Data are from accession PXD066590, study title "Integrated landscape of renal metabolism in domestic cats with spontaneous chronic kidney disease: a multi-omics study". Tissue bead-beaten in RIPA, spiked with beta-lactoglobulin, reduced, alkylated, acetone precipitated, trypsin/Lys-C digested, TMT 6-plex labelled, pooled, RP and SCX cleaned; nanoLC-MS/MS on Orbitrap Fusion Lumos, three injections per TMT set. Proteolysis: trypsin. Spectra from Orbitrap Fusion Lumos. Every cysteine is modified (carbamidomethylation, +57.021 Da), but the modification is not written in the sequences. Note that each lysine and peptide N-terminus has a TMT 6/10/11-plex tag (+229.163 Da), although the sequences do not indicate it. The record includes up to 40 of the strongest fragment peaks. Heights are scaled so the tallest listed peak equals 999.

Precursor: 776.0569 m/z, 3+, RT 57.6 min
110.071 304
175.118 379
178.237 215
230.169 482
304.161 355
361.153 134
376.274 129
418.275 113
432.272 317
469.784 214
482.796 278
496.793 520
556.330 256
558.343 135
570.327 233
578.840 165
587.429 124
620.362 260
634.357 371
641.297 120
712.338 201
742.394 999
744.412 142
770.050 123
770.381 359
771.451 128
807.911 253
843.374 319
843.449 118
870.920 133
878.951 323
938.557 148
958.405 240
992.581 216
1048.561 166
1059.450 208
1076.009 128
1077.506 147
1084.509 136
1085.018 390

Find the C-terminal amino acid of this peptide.
It is arginine (R).

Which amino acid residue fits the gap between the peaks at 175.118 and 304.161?
Gap: 129.043 | Match: glutamate (E) | Residue mass: 129.043

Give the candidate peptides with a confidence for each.
KFEEFQTDMAAHEER - 99%

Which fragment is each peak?
175.118 y1
304.161 y2
641.297 y5
712.338 y6
843.374 y7
958.405 y8
1059.450 y9
587.429 b1
432.272 b3++
992.581 b4
496.793 b4++
570.327 b5++
634.357 b6++
742.394 b8++
807.911 b9++
878.951 b11++
770.050 p-H2O+++
770.381 p-NH3+++
110.071 Imm-H
230.169 whole tag